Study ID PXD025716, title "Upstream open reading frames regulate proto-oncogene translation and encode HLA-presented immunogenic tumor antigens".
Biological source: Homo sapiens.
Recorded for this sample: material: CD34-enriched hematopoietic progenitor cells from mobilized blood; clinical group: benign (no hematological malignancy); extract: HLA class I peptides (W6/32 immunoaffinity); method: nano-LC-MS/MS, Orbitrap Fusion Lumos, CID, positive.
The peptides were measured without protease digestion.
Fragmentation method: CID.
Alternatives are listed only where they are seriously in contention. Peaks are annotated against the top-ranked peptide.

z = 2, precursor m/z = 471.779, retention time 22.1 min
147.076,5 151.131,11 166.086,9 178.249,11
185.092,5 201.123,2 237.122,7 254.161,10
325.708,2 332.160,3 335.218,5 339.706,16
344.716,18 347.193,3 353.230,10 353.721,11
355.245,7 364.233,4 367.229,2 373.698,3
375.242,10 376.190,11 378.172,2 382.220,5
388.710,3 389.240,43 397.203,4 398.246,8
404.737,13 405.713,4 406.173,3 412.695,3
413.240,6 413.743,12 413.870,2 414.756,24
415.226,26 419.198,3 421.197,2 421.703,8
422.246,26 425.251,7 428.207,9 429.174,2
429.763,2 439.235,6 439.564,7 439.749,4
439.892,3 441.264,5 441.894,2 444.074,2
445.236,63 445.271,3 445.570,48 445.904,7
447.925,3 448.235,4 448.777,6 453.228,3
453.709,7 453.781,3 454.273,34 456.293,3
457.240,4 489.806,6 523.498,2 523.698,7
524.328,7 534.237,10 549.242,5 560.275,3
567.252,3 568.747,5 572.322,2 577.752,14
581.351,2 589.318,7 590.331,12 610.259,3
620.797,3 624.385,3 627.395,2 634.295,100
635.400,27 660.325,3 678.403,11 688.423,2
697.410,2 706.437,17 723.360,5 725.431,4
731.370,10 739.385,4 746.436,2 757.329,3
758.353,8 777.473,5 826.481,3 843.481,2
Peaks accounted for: [(166.086, "y1"), (237.122, "y2"), (590.331, "y6"), (746.436, "y7"), (843.481, "y8"), (422.246, "y8^2"), (353.230, "b3"), (635.400, "b6"), (706.437, "b7"), (353.721, "b7^2"), (777.473, "b8"), (389.240, "b8^2"), (335.218, "b3-H2O"), (688.423, "b7-H2O"), (344.716, "b7-H2O^2"), (425.251, "internal PGKAA")]
Putative peptide: VPRPGKAAF - 0.99
Modified residues: none
Formula: C44H71N13O10
Share of listed intensity explained: 23%
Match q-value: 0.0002
From protein: Lysine-specific demethylase 4B (KDM4B, O94953)
Organism: Homo sapiens